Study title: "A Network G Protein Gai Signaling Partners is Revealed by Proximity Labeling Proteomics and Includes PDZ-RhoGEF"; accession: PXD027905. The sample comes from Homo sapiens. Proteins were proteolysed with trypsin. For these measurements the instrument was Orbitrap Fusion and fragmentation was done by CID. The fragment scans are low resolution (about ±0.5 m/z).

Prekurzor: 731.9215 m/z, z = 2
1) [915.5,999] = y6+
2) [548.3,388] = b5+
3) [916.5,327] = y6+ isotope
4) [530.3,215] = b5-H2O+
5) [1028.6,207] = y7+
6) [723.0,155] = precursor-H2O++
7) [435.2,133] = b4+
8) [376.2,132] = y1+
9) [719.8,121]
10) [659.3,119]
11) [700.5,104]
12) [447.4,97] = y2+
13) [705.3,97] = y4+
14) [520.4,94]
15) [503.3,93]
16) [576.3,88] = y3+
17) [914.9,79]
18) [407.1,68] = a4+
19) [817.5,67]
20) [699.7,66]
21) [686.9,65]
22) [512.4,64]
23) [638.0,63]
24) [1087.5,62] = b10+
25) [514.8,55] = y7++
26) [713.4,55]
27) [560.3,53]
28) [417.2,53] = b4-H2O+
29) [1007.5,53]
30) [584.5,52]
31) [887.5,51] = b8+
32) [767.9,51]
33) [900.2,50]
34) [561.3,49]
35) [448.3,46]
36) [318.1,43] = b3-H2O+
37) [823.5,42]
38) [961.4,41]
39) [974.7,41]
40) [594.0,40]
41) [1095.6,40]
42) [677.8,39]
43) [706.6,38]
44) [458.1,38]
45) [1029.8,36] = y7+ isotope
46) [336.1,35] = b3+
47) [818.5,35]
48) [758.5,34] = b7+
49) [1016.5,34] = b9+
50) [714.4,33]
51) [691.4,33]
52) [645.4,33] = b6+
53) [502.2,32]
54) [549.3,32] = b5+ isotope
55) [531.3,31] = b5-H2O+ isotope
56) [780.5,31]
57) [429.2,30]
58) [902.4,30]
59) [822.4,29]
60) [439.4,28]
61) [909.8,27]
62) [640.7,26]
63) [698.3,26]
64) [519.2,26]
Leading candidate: TSFVLPLEEAK(+229.16), probability 99%
Formula: C65[13C]4H112N13[15N]O20; Precursor error: +0.2 ppm; Explained intensity: 62%; Bond coverage: 8 of 10; Protein match: S-adenosylmethionine-dependent nucleotide dehydratase RSAD2 (RSAD2, Q8WXG1); Residues: 96-106; Species: Homo sapiens